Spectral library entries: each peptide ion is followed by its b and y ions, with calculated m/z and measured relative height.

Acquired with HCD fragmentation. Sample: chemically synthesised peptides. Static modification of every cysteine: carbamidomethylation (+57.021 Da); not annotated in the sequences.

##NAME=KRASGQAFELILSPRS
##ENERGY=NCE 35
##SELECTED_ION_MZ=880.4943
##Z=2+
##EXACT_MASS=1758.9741
mass, height, assignment
262.151, 9, y2
285.203, 45, b2
356.240, 7, b3
359.204, 86, y3
423.733, 11, b8^2+
443.272, 7, b4
446.236, 64, y4
488.254, 68, b9^2+
500.294, 18, b5
544.796, 100, b10^2+
559.320, 45, y5
601.338, 30, b11^2+
628.353, 14, b6
672.404, 41, y6
699.390, 16, b7
701.396, 9, b13^2+
785.488, 77, y7
816.447, 61, y15^2+
827.973, 95, b15^2+
846.458, 11, b8
914.531, 25, y8
975.501, 82, b9
1061.599, 45, y9
1088.585, 45, b10
1132.636, 43, y10
1201.669, 41, b11
1260.695, 14, y11
1314.753, 30, b12
1317.716, 30, y12
1401.785, 27, b13
1404.748, 25, y13
1475.785, 36, y14
$$$$

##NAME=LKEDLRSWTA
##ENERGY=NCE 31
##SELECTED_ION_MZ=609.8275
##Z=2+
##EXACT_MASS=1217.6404
mass, height, assignment
191.103, 12, y2
242.186, 27, b2
371.229, 11, b3
377.182, 1, y3
486.256, 6, b4
514.780, 8, b8^2+
553.285, 66, y9^2+
565.304, 18, b9^2+
599.340, 2, b5
620.315, 8, y5
733.399, 33, y6
755.441, 4, b6
842.473, 2, b7
848.426, 28, y7
977.469, 100, y8
1028.552, 7, b8
1105.564, 6, y9
$$$$

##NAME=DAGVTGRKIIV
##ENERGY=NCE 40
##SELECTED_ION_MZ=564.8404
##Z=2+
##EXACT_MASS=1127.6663
mass, height, assignment
118.086, 4, y1
187.071, 68, b2
231.170, 17, y2
244.093, 100, b3
343.161, 6, b4
393.763, 6, y7^2+
444.209, 2, b5
449.759, 13, b9^2+
471.808, 8, y9^2+
506.301, 3, b10^2+
507.327, 2, y10^2+
628.450, 2, y5
657.331, 3, b7
685.472, 23, y6
785.426, 34, b8
786.520, 92, y7
885.588, 12, y8
898.510, 13, b9
942.609, 42, y9
$$$$

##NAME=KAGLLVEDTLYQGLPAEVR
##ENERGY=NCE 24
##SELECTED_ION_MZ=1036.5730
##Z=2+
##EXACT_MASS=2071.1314
mass, height, assignment
175.119, 17, y1
200.139, 3, b2
257.161, 3, b3
274.187, 23, y2
370.245, 15, b4
403.230, 5, y3
474.267, 2, y4
483.329, 27, b5
571.320, 100, y5
582.397, 32, b6
684.404, 6, y6
711.440, 17, b7
741.425, 36, y7
826.467, 30, b8
869.484, 25, y8
927.515, 6, b9
972.525, 4, y18^2+
1032.547, 35, y9
1040.599, 24, b10
1145.631, 13, y10
1203.662, 14, b11
1246.679, 24, y11
1331.721, 12, b12
1361.706, 19, y12
1388.742, 4, b13
1490.749, 34, y13
1501.826, 33, b14
1589.817, 21, y14
1702.901, 9, y15
1798.958, 6, b17
1815.985, 1, y16
1873.007, 2, y17
1898.027, 3, b18
$$$$

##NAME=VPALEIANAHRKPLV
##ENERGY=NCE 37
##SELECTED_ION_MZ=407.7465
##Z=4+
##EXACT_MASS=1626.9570
mass, height, assignment
118.086, 9, y1
197.128, 77, b2
231.170, 15, y2
268.166, 90, b3
312.192, 1, y8^3+
328.223, 37, y3
375.243, 33, y6^2+
381.250, 50, b4
410.761, 38, y7^2+
454.273, 10, y12^3+
456.318, 12, y4
467.783, 56, y8^2+
503.301, 100, y9^2+
504.300, 11, b14^3+
508.780, 3, b10^2+
510.292, 51, b5
559.843, 20, y10^2+
612.419, 34, y5
623.376, 4, b6
624.365, 8, y11^2+
680.907, 3, y12^2+
716.425, 5, y13^2+
749.478, 44, y6
820.515, 27, y7
934.558, 20, y8
1005.595, 18, y9
1016.552, 2, b10
1118.679, 4, y10
1247.722, 2, y11
$$$$

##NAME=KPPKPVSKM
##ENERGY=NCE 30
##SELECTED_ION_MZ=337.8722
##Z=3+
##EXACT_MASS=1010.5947
mass, height, assignment
150.058, 36, y1
226.155, 97, b2
278.153, 31, y2
281.157, 33, y5^2+
323.208, 69, b3
324.216, 8, b6^2+
345.204, 6, y6^2+
365.185, 53, y3
367.732, 42, b7^2+
393.731, 17, y7^2+
442.257, 72, y8^2+
464.254, 19, y4
561.307, 100, y5
689.401, 11, y6
734.456, 19, b7
786.454, 39, y7
$$$$

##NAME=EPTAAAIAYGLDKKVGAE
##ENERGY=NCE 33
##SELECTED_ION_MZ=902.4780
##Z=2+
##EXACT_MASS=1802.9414
mass, height, assignment
148.060, 15, y1
219.098, 9, y2
227.103, 18, b2
276.119, 6, y3
328.150, 15, b3
375.187, 15, y4
399.187, 29, b4
470.225, 50, b5
503.282, 74, y5
540.290, 9, y10^2+
541.262, 100, b6
575.809, 12, y11^2+
631.377, 82, y6
654.346, 26, b7
667.869, 12, y13^2+
703.388, 9, y14^2+
725.383, 15, b8
738.906, 6, y15^2+
746.404, 29, y7
764.922, 6, b15^2+
789.430, 3, y16^2+
828.951, 3, b17^2+
837.957, 15, y17^2+
859.488, 12, y8
916.510, 71, y9
1079.573, 68, y10
1150.610, 100, y11
1263.694, 47, y12
1334.731, 41, y13
1405.769, 21, y14
1476.806, 9, y15
1577.853, 9, y16
$$$$

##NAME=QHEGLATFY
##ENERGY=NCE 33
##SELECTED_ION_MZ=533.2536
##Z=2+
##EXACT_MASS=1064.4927
mass, height, assignment
182.081, 100, y1
266.125, 9, b2
283.140, 2, b5^2+
329.150, 32, y2
369.182, 2, b7^2+
395.167, 8, b3
452.189, 4, b4
565.273, 12, b5
636.310, 19, b6
737.358, 28, b7
$$$$

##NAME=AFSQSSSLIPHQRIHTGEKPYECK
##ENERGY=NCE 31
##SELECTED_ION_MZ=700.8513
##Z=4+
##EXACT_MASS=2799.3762
mass, height, assignment
147.113, 9, y1
219.113, 28, b2
306.145, 4, b3
307.143, 19, y2
436.186, 2, y3
556.258, 2, y9^2+
627.313, 26, y15^3+
642.323, 4, b12^2+
665.007, 6, y16^3+
696.302, 26, y5
731.713, 2, y18^3+
759.380, 4, y12^2+
760.723, 6, y19^3+
789.734, 17, y20^3+
808.384, 2, b8
823.409, 9, y13^2+
824.397, 9, y6
832.420, 2, y21^3+
845.445, 2, b15^2+
861.431, 19, y22^3+
885.431, 2, b23^3+
891.939, 6, y14^2+
940.465, 100, y15^2+
997.007, 9, y16^2+
1010.461, 6, y8
1053.549, 6, y17^2+
1097.065, 4, y18^2+
1111.509, 4, y9
1140.581, 4, y19^2+
1184.097, 13, y20^2+
$$$$

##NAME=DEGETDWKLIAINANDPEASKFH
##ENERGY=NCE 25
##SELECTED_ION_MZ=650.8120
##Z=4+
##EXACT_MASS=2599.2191
mass, height, assignment
156.077, 19, y1
245.077, 60, b2
302.098, 8, b3
303.145, 6, y2
408.206, 53, y7^2+
410.523, 3, y11^3+
431.141, 8, b4
448.218, 7, y12^3+
465.719, 4, y8^2+
471.897, 1, y13^3+
481.199, 3, b8^2+
509.591, 1, y14^3+
518.272, 6, y4
522.741, 10, y9^2+
532.189, 1, b5
537.741, 8, b9^2+
558.259, 14, y10^2+
589.309, 6, y5
594.283, 6, b10^2+
615.281, 57, y11^2+
629.801, 7, b11^2+
647.216, 3, b6
652.011, 12, y17^3+
671.823, 28, y12^2+
686.343, 3, b12^2+
690.353, 7, y18^3+
707.341, 53, y13^2+
718.352, 7, y6
724.036, 28, y19^3+
763.884, 11, y14^2+
767.050, 10, y20^3+
778.883, 3, b14^2+
786.057, 100, y21^3+
815.405, 29, y7
820.426, 7, y15^2+
833.295, 4, b7
884.473, 1, y16^2+
930.432, 6, y8
961.390, 4, b8
1044.474, 6, y9
1074.474, 14, b9
1115.512, 3, y10
1187.558, 3, b10
1258.595, 6, b11
$$$$

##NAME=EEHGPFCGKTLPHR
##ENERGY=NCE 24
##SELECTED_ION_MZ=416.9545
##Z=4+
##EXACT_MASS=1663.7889
mass, height, assignment
175.119, 21, y1
205.119, 29, y3^2+
259.092, 2, b2
312.178, 27, y2
323.508, 6, y8^3+
376.232, 4, y6^2+
396.151, 8, b3
404.743, 31, y7^2+
404.882, 28, y10^3+
409.231, 100, y3
423.889, 23, y11^3+
453.173, 5, b4
469.575, 37, y12^3+
484.758, 56, y8^2+
522.315, 12, y4
558.293, 20, y9^2+
572.248, 6, b10^2+
623.362, 23, y5
628.790, 5, b11^2+
635.330, 6, y11^2+
697.294, 6, b6
$$$$

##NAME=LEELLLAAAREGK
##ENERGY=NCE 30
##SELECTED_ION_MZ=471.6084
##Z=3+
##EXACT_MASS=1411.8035
mass, height, assignment
147.113, 6, y1
204.134, 10, y2
243.134, 79, b2
316.180, 4, y6^2+
333.177, 1, y3
351.698, 13, y7^2+
372.177, 28, b3
408.240, 27, y8^2+
464.782, 25, y9^2+
485.261, 15, b4
489.278, 5, y4
521.324, 19, y10^2+
560.315, 19, y5
585.846, 46, y11^2+
598.345, 5, b5
631.352, 53, y6
650.367, 36, y12^2+
702.389, 100, y7
711.429, 1, b6
815.473, 63, y8
928.557, 24, y9
1041.641, 3, y10
$$$$